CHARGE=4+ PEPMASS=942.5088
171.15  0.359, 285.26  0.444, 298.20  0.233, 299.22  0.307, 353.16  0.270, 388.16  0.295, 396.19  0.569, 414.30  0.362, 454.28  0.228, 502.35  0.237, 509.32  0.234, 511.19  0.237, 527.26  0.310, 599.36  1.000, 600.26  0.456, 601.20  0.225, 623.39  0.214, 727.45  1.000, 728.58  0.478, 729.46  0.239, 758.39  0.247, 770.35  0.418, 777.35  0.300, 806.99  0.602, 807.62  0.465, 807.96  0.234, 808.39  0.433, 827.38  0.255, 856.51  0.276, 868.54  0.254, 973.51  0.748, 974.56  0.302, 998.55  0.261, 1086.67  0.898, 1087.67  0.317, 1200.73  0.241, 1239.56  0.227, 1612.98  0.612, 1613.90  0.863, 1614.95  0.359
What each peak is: 285.26 [b4], 388.16 [y4], 502.35 [y5], 599.36 [y6], 600.26 [y6 13C], 727.45 [y7], 728.58 [y7 13C], 758.39 [y14^2], 770.35 [b8], 806.99 [y15^2], 856.51 [y16^2], 973.51 [y9], 974.56 [y9 13C], 1086.67 [y10], 1087.67 [y10 13C], 1239.56 [b12], 1612.98 [y15]
Top candidate: GAVGLDTRINNQN(deam)GSAGNLTTVPTNTILFVKPNLGAK
Estimated confidence: 35%
Alternatives: GAVGLDTRIN(deam)NQNGSAGNLTTVPTNTILFVKPNLGAK (confidence 20%); GAVGLDTRINNQNGSAGN(deam)LTTVPTNTILFVKPNLGAK (confidence 10%)

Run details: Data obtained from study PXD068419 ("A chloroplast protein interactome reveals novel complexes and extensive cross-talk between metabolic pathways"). Source organism: Chlamydomonas reinhardtii. Sample details: material: cells; genotype: expressing Venus-3xFLAG-tagged chloroplast protein; treatment: anti-FLAG affinity purification; medium: TP medium, air bubbling, 150 umol photons m-2 s-1 light; extract: FLAG pull-down eluate, in-gel tryptic digest. The enzyme used for digestion was trypsin. Measurements were performed with Orbitrap Fusion Lumos as the instrument. Fragment tolerance: 0.5 m/z.